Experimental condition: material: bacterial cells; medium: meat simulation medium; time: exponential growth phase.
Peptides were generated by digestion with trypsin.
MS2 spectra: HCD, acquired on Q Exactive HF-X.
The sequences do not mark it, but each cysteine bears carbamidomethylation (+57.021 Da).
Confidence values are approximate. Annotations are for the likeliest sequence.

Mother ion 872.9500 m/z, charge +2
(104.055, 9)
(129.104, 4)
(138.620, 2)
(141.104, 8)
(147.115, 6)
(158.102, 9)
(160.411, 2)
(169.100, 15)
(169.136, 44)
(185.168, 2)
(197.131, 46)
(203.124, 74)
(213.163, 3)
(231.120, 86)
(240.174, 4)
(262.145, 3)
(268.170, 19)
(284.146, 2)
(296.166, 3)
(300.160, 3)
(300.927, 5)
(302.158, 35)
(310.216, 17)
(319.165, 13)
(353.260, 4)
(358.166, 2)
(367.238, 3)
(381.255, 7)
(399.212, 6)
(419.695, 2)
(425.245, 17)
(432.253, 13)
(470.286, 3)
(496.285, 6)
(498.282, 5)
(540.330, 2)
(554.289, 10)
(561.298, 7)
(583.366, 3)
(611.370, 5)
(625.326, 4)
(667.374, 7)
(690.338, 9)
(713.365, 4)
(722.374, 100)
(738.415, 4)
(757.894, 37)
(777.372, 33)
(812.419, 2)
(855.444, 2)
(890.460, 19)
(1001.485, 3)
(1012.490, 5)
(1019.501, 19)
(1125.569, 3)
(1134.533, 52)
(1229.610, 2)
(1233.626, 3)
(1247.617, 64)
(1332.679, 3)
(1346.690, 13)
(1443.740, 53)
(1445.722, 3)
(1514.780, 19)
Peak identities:
y1 +K: 147.115
y2 +D: 262.145
y3 +G: 319.165
y4 +L: 432.253
y5 +E: 561.298
y6 +E: 690.338
y7 +S: 777.372
y8 +I: 890.460
y9 +E: 1019.501
y10 +D: 1134.533
y11 +L: 1247.617
y12 +V: 1346.690
y13 +P: 1443.740
y13^2+: 722.374
y14 +A: 1514.780
y14^2+: 757.894
b2 +MV: 231.120
b3 +A: 302.158
b4 +P: 399.212
b5 +V: 498.282
b6 +L: 611.370
b8 +DE: 855.444
y1-H2O: 129.104
y9-H2O: 1001.485
y11-H2O: 1229.610
y13-H2O^2+: 713.365
b3-H2O: 284.146
a2: 203.124
a5: 470.286
internal-AP-CO: 141.104
internal-AP: 169.100
internal-PV-CO: 169.136
internal-VL-CO: 185.168
internal-PV: 197.131
internal-VL: 213.163
internal-VAP: 268.170
internal-ELG: 300.160
internal-PVL: 310.216
internal-LDE: 358.166
internal-VAPV: 367.238
internal-APVL: 381.255
internal-PVLD: 425.245
internal-PVLDE: 554.289
internal-PVLDEI: 667.374
Imm-M: 104.055
Matches:
1. MVAPVLDEISEELGDK: secure, 99%
Chemical formula: C75H125N17O28S; Calculated mass: 1743.8601 Da; Share of listed intensity explained: 93%; Bonds covered: 14 of 15; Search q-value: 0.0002; Source protein: Thioredoxin (trxA, A0A1D2K295); Species: Brochothrix thermosphacta; Neutral mass: 1743.885 Da